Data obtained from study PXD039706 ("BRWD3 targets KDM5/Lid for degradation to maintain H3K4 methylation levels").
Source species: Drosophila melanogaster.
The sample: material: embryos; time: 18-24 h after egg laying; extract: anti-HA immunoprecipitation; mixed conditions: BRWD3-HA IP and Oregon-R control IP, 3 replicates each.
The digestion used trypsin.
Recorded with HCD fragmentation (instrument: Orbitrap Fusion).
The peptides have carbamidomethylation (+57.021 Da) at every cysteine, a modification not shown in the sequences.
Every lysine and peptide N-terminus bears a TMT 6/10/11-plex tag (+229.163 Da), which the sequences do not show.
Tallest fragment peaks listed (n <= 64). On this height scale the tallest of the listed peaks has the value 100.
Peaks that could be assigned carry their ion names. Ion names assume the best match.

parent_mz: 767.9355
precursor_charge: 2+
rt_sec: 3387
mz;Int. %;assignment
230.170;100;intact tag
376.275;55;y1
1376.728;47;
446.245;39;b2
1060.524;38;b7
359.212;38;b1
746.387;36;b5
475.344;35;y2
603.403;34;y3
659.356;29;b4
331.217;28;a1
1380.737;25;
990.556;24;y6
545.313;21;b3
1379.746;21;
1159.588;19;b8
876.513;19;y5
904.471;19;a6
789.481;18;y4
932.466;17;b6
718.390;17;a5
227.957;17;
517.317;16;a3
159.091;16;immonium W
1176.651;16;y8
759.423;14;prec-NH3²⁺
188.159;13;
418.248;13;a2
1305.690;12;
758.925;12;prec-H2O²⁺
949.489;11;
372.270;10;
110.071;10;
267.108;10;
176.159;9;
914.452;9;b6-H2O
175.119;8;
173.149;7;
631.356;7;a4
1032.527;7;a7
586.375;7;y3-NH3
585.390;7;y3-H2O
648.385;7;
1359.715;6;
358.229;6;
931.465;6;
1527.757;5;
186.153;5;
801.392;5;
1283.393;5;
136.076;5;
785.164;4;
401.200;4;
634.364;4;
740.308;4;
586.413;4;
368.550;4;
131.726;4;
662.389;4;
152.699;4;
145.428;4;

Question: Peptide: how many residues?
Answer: Peptide length = 9 residues.

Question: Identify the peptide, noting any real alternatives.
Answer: ESVNSWQVK - confident, 99%

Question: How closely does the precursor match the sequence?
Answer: The computed m/z is 767.9351; the error is therefore +0.5 ppm.

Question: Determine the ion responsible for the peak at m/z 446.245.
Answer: The peak at m/z 446.245 belongs to b2, i.e. the first 2 residues (ES), charge 1+.

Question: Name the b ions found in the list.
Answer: b1, b2, b3, b4, b5, b6, b7 and b8.

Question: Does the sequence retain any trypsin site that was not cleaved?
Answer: There are none.